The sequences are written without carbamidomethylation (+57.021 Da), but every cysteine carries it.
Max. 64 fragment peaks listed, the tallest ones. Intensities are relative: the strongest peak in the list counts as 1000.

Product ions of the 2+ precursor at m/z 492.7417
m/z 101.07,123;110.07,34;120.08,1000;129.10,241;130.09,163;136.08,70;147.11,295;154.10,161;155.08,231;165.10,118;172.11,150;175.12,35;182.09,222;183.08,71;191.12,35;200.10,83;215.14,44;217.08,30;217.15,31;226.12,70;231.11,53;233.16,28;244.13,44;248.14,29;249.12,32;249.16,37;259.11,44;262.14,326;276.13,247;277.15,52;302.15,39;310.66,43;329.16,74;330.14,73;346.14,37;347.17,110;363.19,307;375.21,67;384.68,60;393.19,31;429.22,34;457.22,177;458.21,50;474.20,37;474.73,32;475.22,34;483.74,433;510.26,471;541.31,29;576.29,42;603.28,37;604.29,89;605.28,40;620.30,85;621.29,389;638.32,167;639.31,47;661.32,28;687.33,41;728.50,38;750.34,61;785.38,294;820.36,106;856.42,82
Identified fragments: 147.11 y1, 262.14 y2, 363.19 y3, 510.26 y4, 638.32 y5, 785.38 y6, 393.19 y6(2+), 856.42 y7, 200.10 b2, 347.17 b3, 475.22 b4, 129.10 y1-H2O, 130.09 y1-NH3, 244.13 y2-H2O, 620.30 y5-H2O, 621.29 y5-NH3, 310.66 y5-H2O(2+), 384.68 y6-NH3(2+), 182.09 b2-H2O, 183.08 b2-NH3, 329.16 b3-H2O, 330.14 b3-NH3, 457.22 b4-H2O, 604.29 b5-H2O, 820.36 b7-H2O, 101.07 a1, 172.11 a2, 483.74 prec-H2O(2+), 217.08 internal TD, 231.11 internal FT-H2O, 248.14 internal FQ-CO, 249.12 internal FT, 276.13 internal FQ, 120.08 F immonium
Call: QAFQFTDK (almost certain)
Mods: none | Calculated monoisotopic mass: 983.4712 Da | Mass error: -2.4 ppm | Matched intensity: 79% | Cleavages seen: 7 of 7 | Protein match: Peroxiredoxin-1 (PRDX1, Q06830) | Residues: 161-168 | Observed mass: 983.469 Da | Order not fixed by the main ion series: none

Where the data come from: Species: Homo sapiens. Cleaved with trypsin. The data come from Orbitrap Fusion Lumos.